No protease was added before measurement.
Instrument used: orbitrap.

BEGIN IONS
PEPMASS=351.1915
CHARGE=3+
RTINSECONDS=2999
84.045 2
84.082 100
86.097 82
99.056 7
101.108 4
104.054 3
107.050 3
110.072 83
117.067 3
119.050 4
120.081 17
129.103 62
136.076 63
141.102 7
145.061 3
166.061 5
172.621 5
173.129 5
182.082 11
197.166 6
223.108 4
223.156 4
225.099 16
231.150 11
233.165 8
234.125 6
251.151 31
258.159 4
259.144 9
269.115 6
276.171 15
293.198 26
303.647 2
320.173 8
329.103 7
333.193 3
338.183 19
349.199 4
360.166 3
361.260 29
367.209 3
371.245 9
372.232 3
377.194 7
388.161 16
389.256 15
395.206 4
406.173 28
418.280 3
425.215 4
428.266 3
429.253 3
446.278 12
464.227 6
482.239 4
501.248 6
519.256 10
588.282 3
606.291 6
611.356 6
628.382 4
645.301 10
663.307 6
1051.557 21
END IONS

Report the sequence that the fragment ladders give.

The precursor, m/z 351.1915 with charge state 3+, has neutral mass 1050.553 Da.

y ions: C-terminus first, starting mass water plus a proton (19.018):
y1 182.082: +163.064 = Y
y2 269.115: +87.033 = S
y3 406.173: +137.058 = H
y4 519.256: +113.083 = L/I
y5 606.291: +87.035 = S
y6 663.307: +57.016 = G
What remains between the final y ion and the whole peptide (MH+)? 388.25 = a gap that this step does not resolve

The b ladder begins at 1.007 (a proton) and is read from the N-terminus:
b2 276.171: +275.164 = a gap, perhaps F + K
b3 389.256: +113.085 = L/I
b4 446.278: +57.022 = G

Result: <275.164>LGSLHSY, incomplete where a mass is shown. L stands for leucine or isoleucine, which have the same mass.

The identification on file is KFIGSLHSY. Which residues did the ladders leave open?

275.164 = KF (calculated 275.163)
Peptide mass: 1050.550 Da (calculated).

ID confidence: 99%
Fragment annotation:
- 84.08: Imm-K-NH3
- 86.10: Imm-L/I
- 101.11: a1
- 110.07: Imm-H
- 117.07: internal GS-CO
- 120.08: Imm-F
- 136.08: Imm-Y
- 145.06: internal GS
- 182.08: y1
- 223.16: internal LH-CO
- 225.10: internal HS
- 251.15: internal LH
- 258.16: b2-H2O
- 259.14: b2-NH3
- 269.12: y2
- 276.17: b2
- 303.65: y5^2
- 320.17: internal SLH-H2O
- 338.18: internal SLH
- 361.26: a3
- 371.25: b3-H2O
- 372.23: b3-NH3
- 388.16: y3-H2O
- 389.26: b3
- 395.21: internal GSLH
- 406.17: y3
- 418.28: a4
- 425.22: internal SLHS
- 428.27: b4-H2O
- 429.25: b4-NH3
- 446.28: b4
- 501.25: y4-H2O
- 519.26: y4
- 588.28: y5-H2O
- 606.29: y5
- 628.38: b6-H2O
- 645.30: y6-H2O
- 663.31: y6
- 1051.56: prec